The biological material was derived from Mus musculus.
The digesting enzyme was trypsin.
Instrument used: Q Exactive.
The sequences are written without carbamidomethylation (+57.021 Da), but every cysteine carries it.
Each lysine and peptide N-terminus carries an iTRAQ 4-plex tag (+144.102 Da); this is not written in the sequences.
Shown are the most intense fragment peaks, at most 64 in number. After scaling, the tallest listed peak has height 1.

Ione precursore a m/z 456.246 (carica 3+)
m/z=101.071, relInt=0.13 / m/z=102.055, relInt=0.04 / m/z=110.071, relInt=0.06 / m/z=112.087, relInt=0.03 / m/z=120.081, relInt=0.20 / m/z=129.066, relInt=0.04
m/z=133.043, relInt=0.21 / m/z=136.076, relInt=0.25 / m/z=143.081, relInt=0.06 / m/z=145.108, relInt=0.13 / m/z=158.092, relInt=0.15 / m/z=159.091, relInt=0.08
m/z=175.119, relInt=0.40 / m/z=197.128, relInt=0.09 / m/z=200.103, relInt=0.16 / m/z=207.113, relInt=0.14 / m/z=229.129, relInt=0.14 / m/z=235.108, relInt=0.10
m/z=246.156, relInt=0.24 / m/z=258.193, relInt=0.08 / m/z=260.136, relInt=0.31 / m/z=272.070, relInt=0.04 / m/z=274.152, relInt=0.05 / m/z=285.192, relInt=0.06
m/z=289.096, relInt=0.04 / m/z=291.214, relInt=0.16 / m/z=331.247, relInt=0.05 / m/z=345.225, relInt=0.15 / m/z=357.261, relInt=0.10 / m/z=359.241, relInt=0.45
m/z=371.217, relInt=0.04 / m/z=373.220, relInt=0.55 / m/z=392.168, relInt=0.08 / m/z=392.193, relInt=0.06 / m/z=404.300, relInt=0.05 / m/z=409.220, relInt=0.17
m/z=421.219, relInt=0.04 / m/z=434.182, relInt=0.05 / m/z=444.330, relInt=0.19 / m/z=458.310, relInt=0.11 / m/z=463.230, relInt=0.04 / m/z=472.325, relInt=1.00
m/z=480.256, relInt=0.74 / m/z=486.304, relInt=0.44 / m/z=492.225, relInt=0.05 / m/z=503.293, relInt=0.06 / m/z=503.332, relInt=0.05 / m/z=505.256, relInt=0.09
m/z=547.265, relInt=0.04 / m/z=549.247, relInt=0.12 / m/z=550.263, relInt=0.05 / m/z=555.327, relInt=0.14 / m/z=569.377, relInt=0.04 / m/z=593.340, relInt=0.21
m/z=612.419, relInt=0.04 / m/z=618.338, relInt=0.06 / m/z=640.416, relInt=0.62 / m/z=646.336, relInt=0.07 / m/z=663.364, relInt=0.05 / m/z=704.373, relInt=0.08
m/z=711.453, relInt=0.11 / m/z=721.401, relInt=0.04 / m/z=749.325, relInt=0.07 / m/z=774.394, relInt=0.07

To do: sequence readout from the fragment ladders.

A precursor at m/z 456.246 with charge 3+ means a neutral mass of 1365.716 Da.

From a start of water plus a proton (19.018), the y ions read from the C-terminal end:
y1 175.119: +156.101 = R
y2 246.156: +71.037 = A
y3 409.220: +163.064 = Y
y4 480.256: +71.036 = A
y5 593.340: +113.084 = L/I
y6 721.401: +128.061 = Q
Subtract the last y ion from the whole peptide (MH+): 645.32 = unidentified residues

The b ions, taken from the N-terminus, build up from a proton (1.007):
b1 260.136: +259.129 = D with the terminal +144.10
b2 373.220: +113.084 = L/I
b3 486.304: +113.084 = L/I
b4 646.336: +160.032 = C(+57.02)
b5 774.394: +128.058 = Q

It matches DIICQIAYAR, which is 1365.720 Da by calculation. Caveat: nothing in these steps tells L from I.

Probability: 99%
Peak assignments: 480.256: y4, 373.220: b2, 486.304: b3, 175.119: y1, 260.136: b1, 136.076: imm(Y), 246.156: y2, 133.043: imm(C(cam)), 593.340: y5, 409.220: y3, 158.092: y1-NH3, 345.225: a2, 207.113: int AY-CO, 229.129: y2-NH3, 101.071: imm(Q), 145.108: whole tag, 458.310: a3, 235.108: int AY, 704.373: y6-NH3, 774.394: b5, 646.336: b4, 618.338: a4, 392.193: y3-NH3, 289.096: int CQ, 463.230: y4-NH3, 721.401: y6, 112.087: imm(R-NH3)